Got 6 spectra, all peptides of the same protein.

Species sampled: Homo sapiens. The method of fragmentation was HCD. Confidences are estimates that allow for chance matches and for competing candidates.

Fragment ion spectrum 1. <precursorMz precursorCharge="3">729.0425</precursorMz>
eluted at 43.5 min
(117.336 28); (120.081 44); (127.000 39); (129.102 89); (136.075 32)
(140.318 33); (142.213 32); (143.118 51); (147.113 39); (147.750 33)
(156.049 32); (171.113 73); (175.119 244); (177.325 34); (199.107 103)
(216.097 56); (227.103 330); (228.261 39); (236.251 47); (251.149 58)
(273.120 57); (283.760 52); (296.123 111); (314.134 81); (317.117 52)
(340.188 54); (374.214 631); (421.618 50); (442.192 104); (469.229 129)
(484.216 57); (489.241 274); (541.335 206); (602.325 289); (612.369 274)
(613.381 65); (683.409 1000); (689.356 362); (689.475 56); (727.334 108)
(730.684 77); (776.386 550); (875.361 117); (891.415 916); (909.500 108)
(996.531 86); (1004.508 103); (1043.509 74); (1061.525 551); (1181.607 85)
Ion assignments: 143.118 is internal-VA-28 | 171.113 is internal-VA | 175.119 is y1 | 199.107 is internal-PE-28 | 216.097 is internal-SQ | 227.103 is internal-PE | 273.120 is internal-SQG | 296.123 is internal-PES-18 | 314.134 is internal-PES | 374.214 is y4 | 442.192 is internal-PESQ | 489.241 is y5 | 541.335 is b5 | 602.325 is y6 | 612.369 is b6 | 683.409 is b7 | 689.356 is y7 | 776.386 is y8 | 891.415 is y9 | 909.500 is b9 | 996.531 is b10 | 1004.508 is y10 | 1043.509 is y11-18 | 1061.525 is y11 | 1181.607 is b12
Proposed peptide: KALEVAAPESQGLDSSLDGAAR
P(correct): 0.99

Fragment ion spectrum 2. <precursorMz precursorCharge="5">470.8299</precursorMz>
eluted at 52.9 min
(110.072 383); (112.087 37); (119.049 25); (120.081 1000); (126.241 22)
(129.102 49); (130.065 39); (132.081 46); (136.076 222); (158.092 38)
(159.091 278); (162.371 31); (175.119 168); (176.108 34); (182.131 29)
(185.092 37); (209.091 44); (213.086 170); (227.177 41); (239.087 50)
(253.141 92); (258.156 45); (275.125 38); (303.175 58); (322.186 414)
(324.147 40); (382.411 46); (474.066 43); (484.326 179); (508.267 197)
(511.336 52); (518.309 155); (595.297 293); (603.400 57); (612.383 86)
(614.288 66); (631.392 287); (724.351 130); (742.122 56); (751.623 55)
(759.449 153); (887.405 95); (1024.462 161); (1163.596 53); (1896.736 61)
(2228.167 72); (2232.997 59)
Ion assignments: 110.072 is imm(H) | 112.087 is imm(R-17) | 120.081 is imm(F) | 136.076 is imm(Y) | 158.092 is y1-17 | 159.091 is imm(W) | 175.119 is y1 | 185.092 is internal-PD-28 | 213.086 is internal-PD | 227.177 is internal-LL | 275.125 is internal-HH | 322.186 is y2 | 508.267 is y3 | 595.297 is y4 | 631.392 is b5 | 724.351 is y5 | 759.449 is b6 | 887.405 is y6 | 1024.462 is y7
Proposed peptide: (ac)-FSKLLQPDMSHHYESWFR
P(correct): 0.90

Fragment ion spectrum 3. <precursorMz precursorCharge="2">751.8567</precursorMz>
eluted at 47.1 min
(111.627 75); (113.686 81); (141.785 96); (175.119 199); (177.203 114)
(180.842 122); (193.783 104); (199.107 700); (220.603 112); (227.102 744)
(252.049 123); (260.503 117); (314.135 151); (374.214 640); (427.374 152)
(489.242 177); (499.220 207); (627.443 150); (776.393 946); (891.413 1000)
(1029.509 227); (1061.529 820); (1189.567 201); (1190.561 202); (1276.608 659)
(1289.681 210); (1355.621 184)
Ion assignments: 175.119 is y1 | 199.107 is a2 | 227.102 is b2 | 314.135 is b3 | 374.214 is y4 | 489.242 is y5 | 499.220 is b5 | 776.393 is y8 | 891.413 is y9 | 1061.529 is y11 | 1189.567 is y12 | 1190.561 is y12+i | 1276.608 is y13
Proposed peptide: PESQGLDSSLDGAAR
P(correct): 0.99

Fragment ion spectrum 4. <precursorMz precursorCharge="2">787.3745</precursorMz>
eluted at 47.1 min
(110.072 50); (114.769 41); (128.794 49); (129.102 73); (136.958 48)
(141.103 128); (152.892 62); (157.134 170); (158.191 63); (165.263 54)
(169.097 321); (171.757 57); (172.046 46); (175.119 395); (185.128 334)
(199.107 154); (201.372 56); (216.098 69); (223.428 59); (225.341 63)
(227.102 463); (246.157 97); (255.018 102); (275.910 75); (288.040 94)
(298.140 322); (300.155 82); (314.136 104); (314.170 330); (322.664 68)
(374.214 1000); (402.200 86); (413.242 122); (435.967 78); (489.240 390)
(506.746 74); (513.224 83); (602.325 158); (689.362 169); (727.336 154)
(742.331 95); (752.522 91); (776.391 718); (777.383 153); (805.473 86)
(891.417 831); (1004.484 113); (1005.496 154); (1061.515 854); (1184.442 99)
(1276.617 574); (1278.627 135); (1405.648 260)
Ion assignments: 141.103 is a2 | 169.097 is b2 | 175.119 is y1 | 199.107 is internal-PE-28 | 216.098 is internal-SQ | 227.102 is internal-PE | 246.157 is y2 | 298.140 is b3 | 314.136 is internal-PES | 374.214 is y4 | 489.240 is y5 | 513.224 is b5 | 602.325 is y6 | 689.362 is y7 | 776.391 is y8 | 891.417 is y9 | 1004.484 is y10 | 1061.515 is y11 | 1276.617 is y13 | 1405.648 is y14
Proposed peptide: APESQGLDSSLDGAAR
P(correct): 0.99

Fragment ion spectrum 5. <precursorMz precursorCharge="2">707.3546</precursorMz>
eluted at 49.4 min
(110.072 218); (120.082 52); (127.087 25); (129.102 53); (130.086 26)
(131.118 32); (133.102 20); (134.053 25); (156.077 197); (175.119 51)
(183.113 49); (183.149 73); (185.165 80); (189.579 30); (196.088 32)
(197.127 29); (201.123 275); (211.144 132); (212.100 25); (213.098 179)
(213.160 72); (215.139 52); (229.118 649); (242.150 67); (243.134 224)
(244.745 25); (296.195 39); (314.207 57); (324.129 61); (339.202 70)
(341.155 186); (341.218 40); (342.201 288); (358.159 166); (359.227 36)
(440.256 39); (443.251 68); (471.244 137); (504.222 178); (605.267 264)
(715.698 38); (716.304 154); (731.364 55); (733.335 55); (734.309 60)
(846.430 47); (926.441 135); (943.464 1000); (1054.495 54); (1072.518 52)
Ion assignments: 110.072 is imm(H) | 156.077 is y1 | 183.149 is internal-PL-28 | 201.123 is a2 | 211.144 is internal-PL | 213.098 is y2 | 215.139 is internal-LQ(deam)-28 | 229.118 is b2 | 242.150 is internal-LQ | 243.134 is internal-LQ(deam) | 314.207 is a3 | 324.129 is y3-17 | 339.202 is internal-PLQ | 341.155 is y3 | 342.201 is b3 | 358.159 is y6-18^2 | 443.251 is a4 | 471.244 is b4 | 504.222 is y4 | 605.267 is y5 | 716.304 is y6-17 | 733.335 is y6 | 926.441 is y8-17 | 943.464 is y8 | 1054.495 is y9-18 | 1072.518 is y9
Proposed peptide: LDLQ(deam)PLQTYQGH
P(correct): 0.99

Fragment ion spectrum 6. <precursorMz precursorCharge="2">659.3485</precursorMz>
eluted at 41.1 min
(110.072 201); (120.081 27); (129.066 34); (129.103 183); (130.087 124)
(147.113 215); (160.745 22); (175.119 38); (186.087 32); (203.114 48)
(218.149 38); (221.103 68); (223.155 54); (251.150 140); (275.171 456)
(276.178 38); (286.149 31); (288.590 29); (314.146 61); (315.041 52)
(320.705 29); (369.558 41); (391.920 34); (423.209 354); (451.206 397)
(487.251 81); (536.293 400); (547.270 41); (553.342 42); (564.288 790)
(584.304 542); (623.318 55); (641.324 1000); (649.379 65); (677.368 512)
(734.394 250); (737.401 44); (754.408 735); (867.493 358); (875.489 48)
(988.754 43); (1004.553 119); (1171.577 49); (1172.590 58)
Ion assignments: 110.072 is imm(H) | 129.066 is b2 | 129.103 is y1-18 | 130.087 is y1-17 | 147.113 is y1 | 186.087 is b3 | 218.149 is y2 | 223.155 is internal-HL-28 | 251.150 is internal-HL | 275.171 is y3 | 286.149 is a4 | 314.146 is b4 | 423.209 is a5 | 451.206 is b5 | 487.251 is y5 | 536.293 is a6 | 564.288 is b6 | 584.304 is y6 | 623.318 is y7-18 | 641.324 is y7 | 649.379 is a7 | 677.368 is b7 | 734.394 is b8 | 754.408 is y8 | 867.493 is y9 | 1004.553 is y10 | 1171.577 is b13 | 1172.590 is b13+i
Proposed peptide: AGGQHLLGPPDGAK
P(correct): 0.99

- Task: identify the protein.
  Transcription factor Sp6 (SP6, Q3SY56).

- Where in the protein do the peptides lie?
  LDLQPLQTYQGH (24-35), FSKLLQPDMSHHYESWFR (92-109), AGGQHLLGPPDGAK (177-190), KALEVAAPESQGLDSSLDGAAR (190-211), APESQGLDSSLDGAAR (196-211), PESQGLDSSLDGAAR (197-211).

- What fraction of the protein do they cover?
  A total of 65 of 376 residues (17%).